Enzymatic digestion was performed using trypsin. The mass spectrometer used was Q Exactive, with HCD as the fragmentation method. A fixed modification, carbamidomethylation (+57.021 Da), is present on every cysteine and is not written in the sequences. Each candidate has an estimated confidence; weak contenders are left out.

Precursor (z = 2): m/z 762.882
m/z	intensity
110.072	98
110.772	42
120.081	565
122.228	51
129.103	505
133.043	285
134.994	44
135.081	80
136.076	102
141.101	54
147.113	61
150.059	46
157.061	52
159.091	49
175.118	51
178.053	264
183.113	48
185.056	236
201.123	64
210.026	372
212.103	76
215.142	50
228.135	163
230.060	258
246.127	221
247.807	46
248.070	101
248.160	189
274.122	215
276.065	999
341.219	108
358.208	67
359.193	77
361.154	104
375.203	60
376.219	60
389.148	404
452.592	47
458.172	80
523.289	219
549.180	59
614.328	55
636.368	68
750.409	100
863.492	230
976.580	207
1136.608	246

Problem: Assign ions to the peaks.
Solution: 147.113 -> y1, 248.160 -> y2, 376.219 -> y3, 523.289 -> y4, 636.368 -> y5, 750.409 -> y6, 863.492 -> y7, 976.580 -> y8, 1136.608 -> y9, 276.065 -> b2, 389.148 -> b3, 549.180 -> b4, 129.103 -> y1-H2O, 358.208 -> y3-H2O, 359.193 -> y3-NH3, 133.043 -> a1, 248.070 -> a2, 361.154 -> a3, 228.135 -> internal-LN, 246.127 -> internal-IC-CO, 274.122 -> internal-IC, 341.219 -> internal-ILN, 375.203 -> internal-NLF, 120.081 -> imm. F

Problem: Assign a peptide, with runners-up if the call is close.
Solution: CDICILNLFQTK
Certainty: 99%

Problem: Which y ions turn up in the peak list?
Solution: y1, y2, y3, y4, y5, y6, y7, y8 and y9.

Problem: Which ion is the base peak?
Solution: The ion observed at m/z 276.065 is b2. It represents the first 2 residues (CD), charge 1+.

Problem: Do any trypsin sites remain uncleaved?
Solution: Missed sites: 0.